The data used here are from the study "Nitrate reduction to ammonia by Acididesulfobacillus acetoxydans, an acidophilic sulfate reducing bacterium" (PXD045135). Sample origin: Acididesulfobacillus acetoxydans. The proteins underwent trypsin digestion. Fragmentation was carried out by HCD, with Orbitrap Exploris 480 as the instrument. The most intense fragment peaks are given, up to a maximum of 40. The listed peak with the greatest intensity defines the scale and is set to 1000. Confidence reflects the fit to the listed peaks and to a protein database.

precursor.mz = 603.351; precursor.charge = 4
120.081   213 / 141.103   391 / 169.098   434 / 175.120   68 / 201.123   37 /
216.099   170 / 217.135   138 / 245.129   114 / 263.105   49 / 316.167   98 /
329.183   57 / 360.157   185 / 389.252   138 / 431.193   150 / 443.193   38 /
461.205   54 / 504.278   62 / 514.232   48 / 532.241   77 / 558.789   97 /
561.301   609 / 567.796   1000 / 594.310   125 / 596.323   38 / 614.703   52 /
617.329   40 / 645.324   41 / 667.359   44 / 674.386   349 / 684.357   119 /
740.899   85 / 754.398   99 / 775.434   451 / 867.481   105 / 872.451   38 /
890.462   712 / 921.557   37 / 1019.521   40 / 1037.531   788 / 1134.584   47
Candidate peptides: {"DLNQVGPAILEINRNHPLIKR": "60%"}
Interpreted peaks:
175.120,y1
201.123,a2
890.462,b9-H2O
Likely also present: TNILGTENVLSAAVHNR/3 at m/z 603.67, with b2 216.099, b3 329.183, y5 596.323, y6 667.359, y7 754.398, y8 867.481